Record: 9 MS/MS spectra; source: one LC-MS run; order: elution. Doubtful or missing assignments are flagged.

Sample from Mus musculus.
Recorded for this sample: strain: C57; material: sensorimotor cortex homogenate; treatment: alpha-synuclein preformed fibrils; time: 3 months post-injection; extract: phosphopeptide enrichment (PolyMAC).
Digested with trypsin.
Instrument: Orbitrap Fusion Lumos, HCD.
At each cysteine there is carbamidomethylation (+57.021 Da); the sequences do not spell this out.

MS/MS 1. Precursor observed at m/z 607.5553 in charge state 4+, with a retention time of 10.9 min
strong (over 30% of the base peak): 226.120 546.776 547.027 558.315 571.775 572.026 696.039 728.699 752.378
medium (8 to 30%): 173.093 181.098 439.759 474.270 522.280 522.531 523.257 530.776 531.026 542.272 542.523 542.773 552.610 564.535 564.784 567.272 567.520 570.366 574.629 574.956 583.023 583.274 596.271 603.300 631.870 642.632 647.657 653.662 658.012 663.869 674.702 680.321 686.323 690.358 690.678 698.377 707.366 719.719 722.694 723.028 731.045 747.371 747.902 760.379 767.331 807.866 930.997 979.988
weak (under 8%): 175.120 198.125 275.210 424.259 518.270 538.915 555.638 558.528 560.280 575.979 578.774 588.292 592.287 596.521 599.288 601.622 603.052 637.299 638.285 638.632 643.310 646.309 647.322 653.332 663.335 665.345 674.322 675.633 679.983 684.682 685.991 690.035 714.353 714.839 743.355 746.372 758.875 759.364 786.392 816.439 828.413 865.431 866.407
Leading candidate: ATAPQTQHVS(+79.97)PM(+15.99)RQVEPPTKK
Confidence: probable
Modifications: phosphorylation on S10 and oxidation on M12 | Share of listed intensity explained: 38% | Species: Mus musculus
Labelled peaks: y2 at 275.210; y5 at 570.366; y11++ at 663.869; y12++ at 747.371; y14++ at 865.431; y16++ at 979.988; y16+++ at 653.662; y18+++ at 728.699; y18++++ at 546.776; y19+++ at 752.378; y19++++ at 564.535; b2 at 173.093; y11-CH4SO++ at 631.870; y12-H3PO4++ at 698.377; y14-H3PO4++ at 816.439; y16-H3PO4++ at 930.997; b3-H2O at 226.120; p-H2O++++ at 603.052; p-NH3++++ at 603.300; internal PPTK at 424.259; internal PQTQH at 592.287; y18++++ iso1 at 547.027; y19++++ iso1 at 564.784

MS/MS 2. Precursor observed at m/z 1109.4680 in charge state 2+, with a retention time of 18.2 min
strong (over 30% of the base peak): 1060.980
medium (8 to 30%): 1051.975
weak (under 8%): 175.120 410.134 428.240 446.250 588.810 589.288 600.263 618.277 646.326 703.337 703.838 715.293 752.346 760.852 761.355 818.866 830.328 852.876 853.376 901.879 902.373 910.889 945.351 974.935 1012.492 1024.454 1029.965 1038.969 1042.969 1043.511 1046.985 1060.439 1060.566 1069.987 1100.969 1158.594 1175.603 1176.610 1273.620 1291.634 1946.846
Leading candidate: TAKDS(+79.97)DDDDDVTVTVDRDR
Confidence: probable
Modifications: phosphorylation on S5 | Share of listed intensity explained: 15% | Species: Mus musculus
Labelled peaks: y1 at 175.120; y3 at 446.250; y9 at 1060.566; y10 at 1175.603; y12++ at 703.337; y13++ at 760.852; y3-H2O at 428.240; y10-NH3 at 1158.594; y11-NH3 at 1273.620; y13-NH3++ at 752.346; y15-H3PO4++ at 852.876; b6-H3PO4 at 600.263; b7-H3PO4 at 715.293; b8-H3PO4 at 830.328; b9-H3PO4 at 945.351; p-NH3++ at 1100.969; y12++ iso1 at 703.838; y10 iso1 at 1176.610

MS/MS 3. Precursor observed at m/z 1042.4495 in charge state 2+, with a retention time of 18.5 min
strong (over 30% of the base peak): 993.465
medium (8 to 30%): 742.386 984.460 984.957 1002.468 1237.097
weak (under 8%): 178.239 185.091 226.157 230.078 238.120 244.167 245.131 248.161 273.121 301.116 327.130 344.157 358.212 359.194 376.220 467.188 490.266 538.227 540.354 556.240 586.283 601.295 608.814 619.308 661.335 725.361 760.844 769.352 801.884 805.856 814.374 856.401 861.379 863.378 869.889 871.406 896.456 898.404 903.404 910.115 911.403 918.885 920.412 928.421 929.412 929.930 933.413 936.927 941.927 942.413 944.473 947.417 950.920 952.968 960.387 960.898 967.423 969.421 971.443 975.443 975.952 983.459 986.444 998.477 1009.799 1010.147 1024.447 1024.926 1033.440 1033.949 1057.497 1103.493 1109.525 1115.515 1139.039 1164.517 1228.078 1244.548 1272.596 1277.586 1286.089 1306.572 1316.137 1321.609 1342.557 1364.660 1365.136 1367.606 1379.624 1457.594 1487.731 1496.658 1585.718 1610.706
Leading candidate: IMGFHRPGSGS(+79.97)EEENQTK
Confidence: possible
Alternative assignments: IMGFHRPGS(+79.97)GSEEENQTK - possible
Positional isomers that this scan does not fully resolve.
Species: Mus musculus
Labelled peaks (top candidate): y2 at 248.161; y3 at 376.220; y4 at 490.266; y5 at 619.308; b2 at 245.131; b5 at 586.283; b6 at 742.386; b8 at 896.456; b16++ at 918.885; y3-H2O at 358.212; y3-NH3 at 359.194; y5-H2O at 601.295; y12-H3PO4 at 1244.548; y14-H3PO4++ at 769.352; y16-H3PO4++ at 871.406; y17-H3PO4++ at 936.927; b6-NH3 at 725.361; b11-H3PO4 at 1109.525; b13-H3PO4 at 1367.606; b14-H3PO4 at 1496.658; b15-H3PO4 at 1610.706; b15-H3PO4++ at 805.856; b16-H3PO4++ at 869.889; b17-H3PO4++ at 920.412; b17-H2O++ at 960.387; b17-NH3++ at 960.898; p-H3PO4++ at 993.465; p-H2O++ at 1033.440; p-NH3++ at 1033.949; internal NQT at 344.157

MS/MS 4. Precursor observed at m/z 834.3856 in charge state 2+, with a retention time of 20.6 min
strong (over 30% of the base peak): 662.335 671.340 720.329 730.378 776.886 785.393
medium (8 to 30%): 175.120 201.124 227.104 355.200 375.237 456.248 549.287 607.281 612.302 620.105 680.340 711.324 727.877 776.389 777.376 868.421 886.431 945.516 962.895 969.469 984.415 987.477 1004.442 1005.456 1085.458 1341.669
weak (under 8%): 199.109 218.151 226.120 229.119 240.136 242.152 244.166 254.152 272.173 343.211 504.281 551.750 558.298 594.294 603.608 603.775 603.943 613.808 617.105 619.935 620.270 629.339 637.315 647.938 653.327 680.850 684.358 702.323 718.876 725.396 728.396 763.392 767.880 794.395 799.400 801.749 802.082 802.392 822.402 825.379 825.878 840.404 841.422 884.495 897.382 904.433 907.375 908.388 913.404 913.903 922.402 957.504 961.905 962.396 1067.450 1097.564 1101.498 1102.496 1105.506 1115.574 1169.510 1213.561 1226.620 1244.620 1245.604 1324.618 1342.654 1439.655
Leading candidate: DIPEKTSS(+79.97)PEESIR
Confidence: confident
Modifications: phosphorylation on S8 | Share of listed intensity explained: 50% | Species: Mus musculus
Labelled peaks: y1 at 175.120; y3 at 375.237; y4 at 504.281; y6 at 730.378; y7 at 897.382; y8 at 984.415; y9 at 1085.458; y10 at 1213.561; y10++ at 607.281; y12 at 1439.655; y12++ at 720.329; b2 at 229.119; b6 at 684.358; y7-H3PO4 at 799.400; y8-H3PO4 at 886.431; y9-H3PO4 at 987.477; y9-H2O at 1067.450; y10-H3PO4 at 1115.574; y10-H3PO4++ at 558.298; y11-H3PO4 at 1244.620; y12-H3PO4 at 1341.669; y12-H3PO4++ at 671.340; y12-H2O++ at 711.324; y13-H3PO4++ at 727.877; a2 at 201.124; p-H3PO4++ at 785.393; p-H2O++ at 825.379; p-NH3++ at 825.878; internal PE-CO at 199.109; internal PE at 227.104; internal PEK at 355.200; internal PEKT at 456.248

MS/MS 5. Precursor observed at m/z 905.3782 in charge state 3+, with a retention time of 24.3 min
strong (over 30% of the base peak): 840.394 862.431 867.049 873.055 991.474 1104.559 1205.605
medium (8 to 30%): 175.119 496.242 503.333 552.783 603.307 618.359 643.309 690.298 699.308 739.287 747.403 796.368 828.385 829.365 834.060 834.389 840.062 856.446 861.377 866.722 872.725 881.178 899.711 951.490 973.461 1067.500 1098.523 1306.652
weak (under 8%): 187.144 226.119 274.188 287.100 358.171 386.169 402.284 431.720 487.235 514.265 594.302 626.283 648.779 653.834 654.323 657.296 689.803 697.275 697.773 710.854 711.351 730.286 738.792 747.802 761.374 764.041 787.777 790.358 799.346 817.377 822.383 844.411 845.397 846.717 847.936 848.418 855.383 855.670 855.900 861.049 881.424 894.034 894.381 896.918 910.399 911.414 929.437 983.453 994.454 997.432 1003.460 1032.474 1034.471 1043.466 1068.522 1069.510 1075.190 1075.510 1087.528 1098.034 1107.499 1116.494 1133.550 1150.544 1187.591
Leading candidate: NDGVKES(+79.97)S(+79.97)ESTNTTIEDEDTKVR
Confidence: unlikely
Alternative assignments: NDGVKESS(+79.97)ES(+79.97)TNTTIEDEDTKVR - unlikely; NDGVKES(+79.97)SES(+79.97)TNTTIEDEDTKVR - unlikely; NDGVKESSES(+79.97)T(+79.97)NTTIEDEDTKVR - unlikely
Positional isomers that this scan does not fully resolve.
Species: Mus musculus
Labelled peaks (top candidate): y1 at 175.119; y2 at 274.188; y3 at 402.284; y4 at 503.333; y5 at 618.359; y6 at 747.403; y7 at 862.431; y7++ at 431.720; y8 at 991.474; y8++ at 496.242; y9 at 1104.559; y9++ at 552.783; y10 at 1205.605; y10++ at 603.307; y11 at 1306.652; y11++ at 653.834; y12++ at 710.854; y13++ at 761.374; b3 at 287.100; b4 at 386.169; b5 at 514.265; b6 at 643.309; y7-NH3 at 845.397; y8-H2O at 973.461; y8-H2O++ at 487.235; y9-NH3 at 1087.528; y10-H2O at 1187.591; y10-H2O++ at 594.302; b6-NH3 at 626.283; a4 at 358.171; p-H3PO4+++ at 872.725; p-NH3+++ at 899.711; y12++ iso1 at 711.351; p-H3PO4+++ iso1 at 873.055

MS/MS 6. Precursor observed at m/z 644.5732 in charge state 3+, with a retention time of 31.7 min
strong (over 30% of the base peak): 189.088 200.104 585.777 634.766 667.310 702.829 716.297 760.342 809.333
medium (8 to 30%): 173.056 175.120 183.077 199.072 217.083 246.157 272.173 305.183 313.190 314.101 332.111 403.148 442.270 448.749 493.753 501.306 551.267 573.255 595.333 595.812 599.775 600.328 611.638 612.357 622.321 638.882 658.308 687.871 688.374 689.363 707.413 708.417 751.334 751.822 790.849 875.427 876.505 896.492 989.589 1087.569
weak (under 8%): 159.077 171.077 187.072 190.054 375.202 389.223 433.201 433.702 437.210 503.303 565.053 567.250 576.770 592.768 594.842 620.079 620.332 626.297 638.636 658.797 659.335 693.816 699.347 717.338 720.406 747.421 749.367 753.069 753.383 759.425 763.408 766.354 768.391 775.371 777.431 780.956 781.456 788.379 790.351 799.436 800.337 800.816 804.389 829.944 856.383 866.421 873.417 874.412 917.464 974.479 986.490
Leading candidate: DTDAYS(+79.97)DLS(+79.97)DGEKEAR
Confidence: confident
Modifications: phosphorylation on S6 and phosphorylation on S9 | Share of listed intensity explained: 29% | Species: Mus musculus
Labelled peaks: y1 at 175.120; y2 at 246.157; y3 at 375.202; y6 at 689.363; y7 at 804.389; b2 at 217.083; b3 at 332.111; b4 at 403.148; y8-H3PO4 at 873.417; y8-H3PO4++ at 437.210; y9-H3PO4 at 986.490; y9-H3PO4++ at 493.753; y10-H3PO4++ at 551.267; y11-H3PO4++ at 634.766; y12-H3PO4++ at 716.297; y13-H3PO4++ at 751.822; y14-H3PO4++ at 809.333; b2-H2O at 199.072; b3-H2O at 314.101; a2 at 189.088; y8-H3PO4 iso1 at 874.412

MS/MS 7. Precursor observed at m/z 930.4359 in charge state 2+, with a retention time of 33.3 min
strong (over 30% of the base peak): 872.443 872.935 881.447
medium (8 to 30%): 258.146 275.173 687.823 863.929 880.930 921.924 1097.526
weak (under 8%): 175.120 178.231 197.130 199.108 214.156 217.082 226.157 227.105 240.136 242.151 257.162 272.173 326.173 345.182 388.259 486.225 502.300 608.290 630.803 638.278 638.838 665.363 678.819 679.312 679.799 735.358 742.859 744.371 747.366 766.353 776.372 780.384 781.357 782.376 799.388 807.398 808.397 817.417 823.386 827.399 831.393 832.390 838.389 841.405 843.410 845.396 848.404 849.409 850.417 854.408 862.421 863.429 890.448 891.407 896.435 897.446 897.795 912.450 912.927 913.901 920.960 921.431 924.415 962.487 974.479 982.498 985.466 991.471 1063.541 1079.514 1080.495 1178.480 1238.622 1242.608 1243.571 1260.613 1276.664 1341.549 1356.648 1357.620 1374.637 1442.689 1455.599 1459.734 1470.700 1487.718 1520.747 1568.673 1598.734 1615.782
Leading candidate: QLEDGRTLS(+79.97)DYNIQK
Confidence: probable
Alternative assignments: QLEDGRT(+79.97)LSDYNIQK - unlikely
Positional isomers that this scan does not fully resolve.
Modifications: phosphorylation on S9 | Share of listed intensity explained: 51%
Labelled peaks (top candidate): y2 at 275.173; y3 at 388.259; y4 at 502.300; y5 at 665.363; y6 at 780.384; y11 at 1374.637; y11++ at 687.823; b2 at 242.151; b4 at 486.225; y2-H2O at 257.162; y2-NH3 at 258.146; y7-H3PO4 at 849.409; y8-H3PO4 at 962.487; y9-H3PO4 at 1063.541; y11-H3PO4 at 1276.664; y11-H2O at 1356.648; y11-NH3 at 1357.620; y11-H3PO4++ at 638.838; y11-H2O++ at 678.819; y11-NH3++ at 679.312; y13-H3PO4 at 1520.747; y14-H3PO4++ at 817.417; b7-H2O at 782.376; b8-NH3 at 896.435; b9-H3PO4 at 982.498; b10-H3PO4 at 1097.526; b10-NH3 at 1178.480; b11-NH3 at 1341.549; b11-H3PO4++ at 630.803; b12-NH3 at 1455.599; b13-H3PO4 at 1487.718; b13-NH3 at 1568.673; b13-H3PO4++ at 744.371; b14-H3PO4 at 1615.782; b14-H3PO4++ at 808.397; a2 at 214.156; p-H3PO4++ at 881.447; p-H2O++ at 921.431; p-NH3++ at 921.924

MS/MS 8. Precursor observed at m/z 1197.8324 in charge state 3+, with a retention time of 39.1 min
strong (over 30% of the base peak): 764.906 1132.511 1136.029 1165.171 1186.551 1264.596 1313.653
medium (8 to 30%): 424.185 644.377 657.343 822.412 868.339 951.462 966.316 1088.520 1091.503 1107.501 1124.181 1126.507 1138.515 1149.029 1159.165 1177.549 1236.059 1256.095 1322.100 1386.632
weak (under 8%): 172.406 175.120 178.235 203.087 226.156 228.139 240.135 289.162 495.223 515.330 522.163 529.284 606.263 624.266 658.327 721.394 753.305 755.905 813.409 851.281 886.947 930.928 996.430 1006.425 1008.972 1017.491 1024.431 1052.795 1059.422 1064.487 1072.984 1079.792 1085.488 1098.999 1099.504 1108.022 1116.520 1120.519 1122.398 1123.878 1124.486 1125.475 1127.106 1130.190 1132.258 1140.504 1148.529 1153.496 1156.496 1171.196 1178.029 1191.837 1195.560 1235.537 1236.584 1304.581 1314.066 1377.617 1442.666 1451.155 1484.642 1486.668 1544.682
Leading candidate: (-17.03)-QKS(+79.97)DAEEDGVTGS(+79.97)QDEEDSKPKAEEDEILNR
Confidence: confident
Modifications: cyclisation to pyroglutamate on the N-terminus, phosphorylation on S3 and phosphorylation on S13 | Share of listed intensity explained: 62% | Species: Mus musculus
Labelled peaks: y1 at 175.120; y2 at 289.162; y4 at 515.330; y5 at 644.377; y8 at 1017.491; y9 at 1088.520; y11 at 1313.653; y11++ at 657.343; y12++ at 721.394; y13++ at 764.906; y14++ at 822.412; y15++ at 886.947; y16++ at 951.462; y17++ at 1008.972; y18++ at 1072.984; y19++ at 1156.496; y21++ at 1235.537; b2 at 240.135; b4 at 522.163; b7 at 851.281; b8 at 966.316; b10 at 1122.398; y13-H2O++ at 755.905; y14-H2O++ at 813.409; y18-NH3++ at 1064.487; y19-H3PO4++ at 1107.501; y20-H3PO4++ at 1136.029; y21-H3PO4++ at 1186.551; y22-H3PO4++ at 1236.059; y23-H3PO4++ at 1264.596; y23-H2O++ at 1304.581; y24-H3PO4++ at 1322.100; y25-H3PO4++ at 1386.632; y26-H3PO4++ at 1451.155; y27-H3PO4++ at 1486.668; b4-H3PO4 at 424.185; b5-H3PO4 at 495.223; b6-H3PO4 at 624.266; b7-H3PO4 at 753.305; b8-H3PO4 at 868.339; b10-H3PO4 at 1024.431; b11-H3PO4 at 1125.475; p-H3PO4+++ at 1165.171; p-H2O+++ at 1191.837; internal KP at 226.156

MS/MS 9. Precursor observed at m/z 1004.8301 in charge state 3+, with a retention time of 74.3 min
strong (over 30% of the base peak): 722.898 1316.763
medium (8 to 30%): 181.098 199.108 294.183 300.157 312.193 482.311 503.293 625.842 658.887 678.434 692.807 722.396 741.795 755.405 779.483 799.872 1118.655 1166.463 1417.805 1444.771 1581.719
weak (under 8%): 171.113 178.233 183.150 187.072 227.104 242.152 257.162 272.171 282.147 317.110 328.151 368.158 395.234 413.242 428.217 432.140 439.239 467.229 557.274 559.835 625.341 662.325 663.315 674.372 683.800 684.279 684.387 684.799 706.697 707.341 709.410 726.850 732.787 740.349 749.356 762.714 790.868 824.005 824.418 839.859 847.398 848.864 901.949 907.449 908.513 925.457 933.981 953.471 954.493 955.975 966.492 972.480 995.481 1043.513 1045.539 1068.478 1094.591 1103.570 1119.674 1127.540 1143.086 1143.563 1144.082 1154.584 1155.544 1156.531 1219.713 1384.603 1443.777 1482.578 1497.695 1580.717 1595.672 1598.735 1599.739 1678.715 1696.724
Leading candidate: DAIQKQAS(+79.97)EDSNDLTPTLPETPVPLPR
Confidence: probable
Alternative assignments: DAIQKQASEDS(+79.97)NDLTPTLPETPVPLPR - unlikely
Positional isomers that this scan does not fully resolve.
Modifications: phosphorylation on S8 | Share of listed intensity explained: 66% | Species: Mus musculus
Labelled peaks (top candidate): y2 at 272.171; y4 at 482.311; y6 at 678.434; y7 at 779.483; y8 at 908.513; y9++ at 503.293; y10 at 1118.655; y10++ at 559.835; y11 at 1219.713; y12 at 1316.763; y12++ at 658.887; y13 at 1417.805; y13++ at 709.410; y26+++ at 966.492; b2 at 187.072; b3 at 300.157; b4 at 428.217; b7 at 755.405; b10 at 1166.463; b12++ at 684.279; b13 at 1482.578; b13++ at 741.795; b14 at 1595.672; b15 at 1696.724; b15++ at 848.864; y21-NH3++ at 1156.531; b3-H2O at 282.147; b8-H3PO4 at 824.418; b9-H3PO4 at 953.471; b11-H3PO4 at 1155.544; b13-H3PO4 at 1384.603; b13-H3PO4++ at 692.807; b13-H2O++ at 732.787; b14-H3PO4 at 1497.695; b14-H3PO4++ at 749.356; b15-H3PO4 at 1598.735; b15-H2O at 1678.715; b15-H3PO4++ at 799.872; b15-H2O++ at 839.859; internal TP-CO at 171.113; internal TP-H2O at 181.098; internal TP at 199.108; internal PE at 227.104; internal IQ at 242.152; internal QK at 257.162; internal PVP at 294.183; internal LTP at 312.193; internal DSN at 317.110; internal PET at 328.151; internal TPVP at 395.234; internal LTPT at 413.242; internal DSND at 432.140; b15-H3PO4 iso1 at 1599.739